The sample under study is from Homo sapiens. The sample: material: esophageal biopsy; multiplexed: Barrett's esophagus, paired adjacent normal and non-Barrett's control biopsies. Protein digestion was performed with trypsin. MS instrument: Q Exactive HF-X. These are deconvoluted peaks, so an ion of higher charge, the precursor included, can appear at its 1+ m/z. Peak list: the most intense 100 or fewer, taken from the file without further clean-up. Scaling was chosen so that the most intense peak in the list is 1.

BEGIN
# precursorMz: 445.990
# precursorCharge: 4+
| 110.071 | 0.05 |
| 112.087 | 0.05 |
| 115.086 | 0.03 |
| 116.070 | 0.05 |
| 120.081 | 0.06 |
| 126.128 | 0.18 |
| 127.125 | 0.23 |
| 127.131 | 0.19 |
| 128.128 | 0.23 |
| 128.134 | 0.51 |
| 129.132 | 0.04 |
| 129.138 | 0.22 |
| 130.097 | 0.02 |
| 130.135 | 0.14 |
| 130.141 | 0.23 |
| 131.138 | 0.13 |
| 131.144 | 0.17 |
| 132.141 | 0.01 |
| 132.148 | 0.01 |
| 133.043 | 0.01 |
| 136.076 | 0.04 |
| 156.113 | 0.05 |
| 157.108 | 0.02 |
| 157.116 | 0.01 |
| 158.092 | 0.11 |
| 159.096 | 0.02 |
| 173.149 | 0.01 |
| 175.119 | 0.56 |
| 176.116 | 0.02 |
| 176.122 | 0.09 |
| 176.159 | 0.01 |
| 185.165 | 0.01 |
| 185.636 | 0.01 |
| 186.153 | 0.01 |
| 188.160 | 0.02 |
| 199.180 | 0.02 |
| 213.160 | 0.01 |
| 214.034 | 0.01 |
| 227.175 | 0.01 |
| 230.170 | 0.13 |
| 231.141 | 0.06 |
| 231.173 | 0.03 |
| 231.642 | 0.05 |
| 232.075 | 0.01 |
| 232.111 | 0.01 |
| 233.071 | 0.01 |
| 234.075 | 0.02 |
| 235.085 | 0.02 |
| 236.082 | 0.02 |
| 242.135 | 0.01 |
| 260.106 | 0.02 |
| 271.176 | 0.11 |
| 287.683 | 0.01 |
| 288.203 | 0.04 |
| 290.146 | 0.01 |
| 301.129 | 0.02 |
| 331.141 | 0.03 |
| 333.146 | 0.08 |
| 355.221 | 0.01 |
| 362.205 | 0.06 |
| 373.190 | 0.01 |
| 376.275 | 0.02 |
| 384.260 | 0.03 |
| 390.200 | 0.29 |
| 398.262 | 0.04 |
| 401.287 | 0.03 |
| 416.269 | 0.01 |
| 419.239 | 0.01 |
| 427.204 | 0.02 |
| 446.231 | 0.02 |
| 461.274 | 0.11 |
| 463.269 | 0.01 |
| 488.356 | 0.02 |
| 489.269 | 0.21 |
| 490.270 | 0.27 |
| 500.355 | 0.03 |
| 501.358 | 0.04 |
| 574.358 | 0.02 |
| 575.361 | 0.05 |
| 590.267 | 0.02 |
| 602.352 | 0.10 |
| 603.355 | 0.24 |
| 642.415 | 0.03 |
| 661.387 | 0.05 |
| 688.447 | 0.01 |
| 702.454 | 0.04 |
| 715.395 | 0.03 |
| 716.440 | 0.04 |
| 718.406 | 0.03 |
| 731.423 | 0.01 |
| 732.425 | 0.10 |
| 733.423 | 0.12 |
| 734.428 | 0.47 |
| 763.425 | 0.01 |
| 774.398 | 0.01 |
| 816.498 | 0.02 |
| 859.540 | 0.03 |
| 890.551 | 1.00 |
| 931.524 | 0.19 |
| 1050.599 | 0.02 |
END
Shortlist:
1. [+229.1629]-K[+229.1629]DNDFIYHDR (prob. 0.99)
Modified residues: a TMT 6/10/11-plex tag on the N-terminus and a TMT 6/10/11-plex tag on K1 | Chemical formula: C74[13C]8H123N19[15N]2O23 | Theoretical neutral mass: 1779.9310 Da | Share of listed intensity explained: 46% | Cleavages seen: 7 of 9 | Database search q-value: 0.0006 | Protein match: Programmed cell death 6-interacting protein (PDCD6IP, Q8WUM4) | Position in protein: 313-322 | Protein's organism: Homo sapiens | Observed mass: 1779.931 Da | Stretches of unproven order: K1-D2, F5-I6
Peaks accounted for: immonium H at 110.071, immonium R-17 at 112.087, immonium F at 120.081, tag reporter at 126.128, tag reporter at 127.125, tag reporter at 127.131, tag reporter at 128.128, tag reporter at 128.134, tag reporter at 129.132, tag reporter at 129.138, tag reporter at 130.135, tag reporter at 130.141, tag reporter at 131.138, tag reporter at 131.144, tag reporter iso1 at 132.141, tag reporter iso1 at 132.148, immonium Y at 136.076, y1-18 at 157.108, y1-17 at 158.092, y1-17 iso1 at 159.096, y1 at 175.119, y1 iso1 at 176.122, cleaved tag at 230.170, cleaved tag iso1 at 231.173, y2 at 290.146, y3 at 427.204, y4 at 590.267, b2 at 702.454, b3 at 816.498, b4 at 931.524